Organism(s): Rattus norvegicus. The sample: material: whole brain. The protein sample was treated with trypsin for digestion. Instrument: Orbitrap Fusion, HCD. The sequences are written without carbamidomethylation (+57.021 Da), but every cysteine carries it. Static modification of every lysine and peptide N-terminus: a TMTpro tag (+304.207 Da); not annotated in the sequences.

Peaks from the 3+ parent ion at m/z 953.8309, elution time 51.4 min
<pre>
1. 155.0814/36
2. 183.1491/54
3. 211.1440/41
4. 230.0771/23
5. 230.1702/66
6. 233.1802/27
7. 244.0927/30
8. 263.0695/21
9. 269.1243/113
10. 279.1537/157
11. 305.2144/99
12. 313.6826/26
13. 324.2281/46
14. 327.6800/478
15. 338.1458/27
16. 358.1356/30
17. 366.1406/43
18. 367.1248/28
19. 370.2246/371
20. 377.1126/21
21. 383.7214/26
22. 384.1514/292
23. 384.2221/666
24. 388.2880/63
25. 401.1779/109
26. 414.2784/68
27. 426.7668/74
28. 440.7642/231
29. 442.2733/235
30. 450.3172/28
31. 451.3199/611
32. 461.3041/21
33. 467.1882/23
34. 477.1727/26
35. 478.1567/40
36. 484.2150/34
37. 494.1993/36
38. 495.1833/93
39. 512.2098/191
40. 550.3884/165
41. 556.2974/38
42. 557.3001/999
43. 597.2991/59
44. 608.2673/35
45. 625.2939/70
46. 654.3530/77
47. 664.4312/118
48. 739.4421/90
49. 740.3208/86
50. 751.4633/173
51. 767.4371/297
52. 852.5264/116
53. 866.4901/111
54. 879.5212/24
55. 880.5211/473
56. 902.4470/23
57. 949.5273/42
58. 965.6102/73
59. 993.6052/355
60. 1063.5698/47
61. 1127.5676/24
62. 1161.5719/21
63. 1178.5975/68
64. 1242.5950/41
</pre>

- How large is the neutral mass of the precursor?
  2858.471 Da [(m/z − 1.00728) × 3].

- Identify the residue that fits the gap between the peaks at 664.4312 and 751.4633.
  The residue mass of serine (S) is 87.0320, which matches the gap of 87.0321.

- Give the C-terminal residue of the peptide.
  Lysine, symbol K.

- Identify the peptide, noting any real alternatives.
  HDPLLIPGNDQIDNM(ox)DSNVK (0.99)

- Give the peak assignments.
  155.08 (internal-PG); 183.15 (internal-PL-CO); 211.14 (internal-PL); 230.08 (internal-ND); 244.09 (internal-DQ); 263.07 (internal-M(ox)D); 269.12 (internal-PGN); 279.15 (b2++); 305.21 (cleaved tag); 324.23 (internal-PLL); 327.68 (b3++); 358.14 (internal-NDQ); 377.11 (internal-DNM(ox)); 384.15 (internal-PGND); 384.22 (b4++); 414.28 (a1); 440.76 (b5++); 442.27 (b1); 451.32 (y1); 512.21 (internal-PGNDQ); 550.39 (y2); 557.30 (b2); 625.29 (internal-PGNDQI); 654.35 (b3); 664.43 (y3); 739.44 (a4); 751.46 (y4); 767.44 (b4); 852.53 (a5); 866.49 (y5); 880.52 (b5); 949.53 (y6-CH4SO); 965.61 (a6); 993.61 (b6); 1063.57 (y7-CH4SO); 1127.57 (y7); 1178.60 (y8-CH4SO); 1242.60 (y8)